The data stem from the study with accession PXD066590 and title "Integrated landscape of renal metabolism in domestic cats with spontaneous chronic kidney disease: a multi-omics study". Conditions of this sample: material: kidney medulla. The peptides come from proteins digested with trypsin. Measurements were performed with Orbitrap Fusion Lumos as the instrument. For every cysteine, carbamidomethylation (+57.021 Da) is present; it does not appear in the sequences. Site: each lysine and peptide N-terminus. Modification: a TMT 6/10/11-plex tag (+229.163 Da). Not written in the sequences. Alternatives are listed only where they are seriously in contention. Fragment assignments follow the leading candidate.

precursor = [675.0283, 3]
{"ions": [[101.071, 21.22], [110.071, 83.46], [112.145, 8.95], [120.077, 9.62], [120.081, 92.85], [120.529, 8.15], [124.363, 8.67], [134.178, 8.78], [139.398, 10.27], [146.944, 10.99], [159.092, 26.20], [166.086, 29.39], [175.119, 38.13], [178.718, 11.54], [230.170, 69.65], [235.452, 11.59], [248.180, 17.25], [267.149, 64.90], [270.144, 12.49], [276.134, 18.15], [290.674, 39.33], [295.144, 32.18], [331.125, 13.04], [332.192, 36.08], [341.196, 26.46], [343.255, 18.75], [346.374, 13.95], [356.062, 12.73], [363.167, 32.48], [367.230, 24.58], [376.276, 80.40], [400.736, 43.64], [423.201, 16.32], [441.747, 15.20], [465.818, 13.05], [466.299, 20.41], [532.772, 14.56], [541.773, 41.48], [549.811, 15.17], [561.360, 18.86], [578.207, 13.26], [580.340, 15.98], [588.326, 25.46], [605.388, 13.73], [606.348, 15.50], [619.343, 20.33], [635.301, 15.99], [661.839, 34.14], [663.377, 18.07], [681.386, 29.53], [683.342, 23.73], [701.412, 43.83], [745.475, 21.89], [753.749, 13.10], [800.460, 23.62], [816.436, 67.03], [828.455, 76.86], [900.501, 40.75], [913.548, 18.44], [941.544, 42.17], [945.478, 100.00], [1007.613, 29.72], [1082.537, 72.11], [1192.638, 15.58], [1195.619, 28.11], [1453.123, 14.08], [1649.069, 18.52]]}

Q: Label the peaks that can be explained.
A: 175.119 = y1 +R | 588.326 = y4 +WNI | 701.412 = y5 +I | 816.436 = y6 +D | 945.478 = y7 +E | 1082.537 = y8 +H | 541.773 = y8(2+) | 1195.619 = y9 +I | 367.230 = b1 +H | 466.299 = b2 +V | 580.340 = b3 +N | 290.674 = b3(2+) | 681.386 = b4 +T | 341.196 = b4(2+) | 828.455 = b5 +F | 941.544 = b6 +I | 661.839 = b9(2+) +HED | 532.772 = y8-H2O(2+) | 663.377 = b4-H2O | 332.192 = b4-H2O(2+) | 800.460 = a5 | 913.548 = a6 | 363.167 = internal-NTF | 110.071 = immonium H | 120.081 = immonium F | 159.092 = immonium W | 230.170 = whole tag

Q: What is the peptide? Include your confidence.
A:
* HVNTFIHEDIWNIR (prob. 99%)

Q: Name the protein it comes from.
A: Ribonuclease 4 (RNASE4, A0ABI7XWQ2), residues 67 to 80.

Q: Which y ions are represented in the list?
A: y1, y4, y5, y6, y7, y8 and y9.

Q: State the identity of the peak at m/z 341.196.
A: That peak, m/z 341.196, is b4(2+): the first 4 residues (HVNT), charge 2+.

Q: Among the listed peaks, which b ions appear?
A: b1, b2, b3, b4, b5, b6 and b9.